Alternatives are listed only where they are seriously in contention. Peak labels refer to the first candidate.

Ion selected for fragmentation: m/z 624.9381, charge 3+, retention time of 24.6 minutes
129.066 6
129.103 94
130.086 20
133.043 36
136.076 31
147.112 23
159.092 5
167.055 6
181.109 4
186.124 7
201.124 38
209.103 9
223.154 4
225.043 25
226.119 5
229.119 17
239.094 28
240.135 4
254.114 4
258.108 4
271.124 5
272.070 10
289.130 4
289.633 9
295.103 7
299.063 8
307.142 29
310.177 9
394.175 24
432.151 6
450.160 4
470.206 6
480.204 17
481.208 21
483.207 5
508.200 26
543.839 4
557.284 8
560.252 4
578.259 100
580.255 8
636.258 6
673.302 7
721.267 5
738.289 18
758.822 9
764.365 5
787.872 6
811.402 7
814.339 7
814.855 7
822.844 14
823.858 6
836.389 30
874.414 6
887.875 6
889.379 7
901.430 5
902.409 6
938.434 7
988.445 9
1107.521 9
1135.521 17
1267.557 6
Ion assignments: 147.112 [y1]; 307.142 [y2]; 394.175 [y3]; 481.208 [y4]; 578.259 [y5]; 289.633 [y5^2]; 738.289 [y6]; 758.822 [y12^2]; 822.844 [y13^2]; 229.119 [b2]; 988.445 [b8]; 1135.521 [b9]; 129.103 [y1-H2O]; 130.086 [y1-NH3]; 289.130 [y2-H2O]; 560.252 [y5-H2O]; 721.267 [y6-NH3]; 814.339 [y13-NH3^2]; 201.124 [a2]; 1107.521 [a9]; 258.108 [int EQ]; 432.151 [int C(+57.02)PSS]; 133.043 [Imm-C(cam)]; 159.092 [Imm-W]
Sequences that fit:
1) VEQWRSDSFC(+57.02)PSSC(+57.02)K, probability 99%
Formula: C78H117N23O27S2
Matched intensity: 59%
Backbone bonds with an ion: 9 of 14
Observed mass: 1871.792 Da
Residues the ladder does not order: V1-E2, W4-S8

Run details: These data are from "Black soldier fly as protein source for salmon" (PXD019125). Organism of origin: Salmo salar. Recorded for this sample: material: skin mucus; time: 7 weeks of feeding. The enzyme used for digestion was trypsin. Fragmentation by HCD; spectra measured on Q Exactive.